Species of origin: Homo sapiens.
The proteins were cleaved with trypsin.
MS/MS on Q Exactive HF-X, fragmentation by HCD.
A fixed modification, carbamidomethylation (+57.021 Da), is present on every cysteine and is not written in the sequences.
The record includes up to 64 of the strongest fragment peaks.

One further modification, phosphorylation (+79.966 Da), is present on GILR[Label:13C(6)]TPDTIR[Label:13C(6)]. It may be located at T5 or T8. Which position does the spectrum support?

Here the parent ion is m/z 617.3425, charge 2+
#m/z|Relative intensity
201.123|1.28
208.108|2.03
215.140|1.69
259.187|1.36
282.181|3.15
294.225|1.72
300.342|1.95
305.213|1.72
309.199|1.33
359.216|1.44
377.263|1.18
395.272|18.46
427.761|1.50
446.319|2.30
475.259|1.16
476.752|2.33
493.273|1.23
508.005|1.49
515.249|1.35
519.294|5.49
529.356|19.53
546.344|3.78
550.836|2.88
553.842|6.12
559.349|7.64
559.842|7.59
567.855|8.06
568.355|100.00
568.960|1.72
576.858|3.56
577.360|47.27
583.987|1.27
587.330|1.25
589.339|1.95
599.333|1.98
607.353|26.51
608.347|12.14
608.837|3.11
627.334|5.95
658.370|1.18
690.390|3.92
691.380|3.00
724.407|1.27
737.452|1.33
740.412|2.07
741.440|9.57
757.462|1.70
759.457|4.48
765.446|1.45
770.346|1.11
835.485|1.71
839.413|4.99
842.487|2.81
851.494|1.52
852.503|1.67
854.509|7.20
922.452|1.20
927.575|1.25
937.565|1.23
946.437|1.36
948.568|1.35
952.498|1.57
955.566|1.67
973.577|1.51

Ion(s) y3 at 395.272, y5 at 607.353 and b5 at 627.334: match for T5, no match for T8. It sits on T5: GILR[Label:13C(6)]T[Phospho]PDTIR[Label:13C(6)].

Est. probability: 99%
Peak labels: int(TI) (215.14), y2 (294.23), y3-H2O (377.26), y3 (395.27), b4 (446.32), y4-NH3 (493.27), b5-H3PO4 (529.36), parent-H3PO4++ (568.36), y5-H2O (589.34), y5 (607.35), b5 (627.33), y6-H3PO4 (690.39), b7-H3PO4 (741.44), b7 (839.41), b8-H3PO4 (842.49), b8-H2O (922.45), b9-H3PO4 (955.57)